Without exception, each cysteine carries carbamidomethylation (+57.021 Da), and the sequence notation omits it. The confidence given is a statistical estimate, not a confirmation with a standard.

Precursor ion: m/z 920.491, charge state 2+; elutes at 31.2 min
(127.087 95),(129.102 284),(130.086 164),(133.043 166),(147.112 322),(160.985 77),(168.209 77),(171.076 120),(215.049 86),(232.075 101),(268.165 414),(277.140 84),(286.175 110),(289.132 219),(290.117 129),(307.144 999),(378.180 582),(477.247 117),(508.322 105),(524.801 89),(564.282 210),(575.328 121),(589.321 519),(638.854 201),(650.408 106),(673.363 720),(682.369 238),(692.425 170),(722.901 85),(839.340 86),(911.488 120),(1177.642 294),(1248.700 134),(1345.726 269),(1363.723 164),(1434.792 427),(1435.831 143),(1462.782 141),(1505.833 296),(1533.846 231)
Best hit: ATLIHRLGGEEVSVACK
Reliability: 0.99
Calculated mass: 1838.9673 Da | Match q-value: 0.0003 | Source protein: Alpha-2-HS-glycoprotein (Ahsg, P24090) | Protein positions: 232-248 | Order not shown by the fragments: A1-L3, I4-R6, L7-E10
Interpreted peaks: 147.112 y1, 307.144 y2, 378.180 y3, 477.247 y4, 564.282 y5, 286.175 b3, 692.425 b6, 524.801 b10(2+), 1177.642 b11, 589.321 b11(2+), 638.854 b12(2+), 1363.723 b13, 682.369 b13(2+), 1462.782 b14, 1533.846 b15, 129.102 y1-H2O, 130.086 y1-NH3, 289.132 y2-H2O, 290.117 y2-NH3, 268.165 b3-H2O, 1345.726 b13-H2O, 673.363 b13-H2O(2+), 722.901 b14-H2O(2+), 1505.833 a15, 911.488 precursor-H2O(2+), 232.075 int. AC, 133.043 immonium C(cam)

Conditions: This sample is of Rattus rattus origin. Recorded for this sample: material: limb bone; extract: acid-insoluble guanidine hydrochloride extract. Proteins were subjected to digestion with trypsin. Which instrument? Q Exactive HF.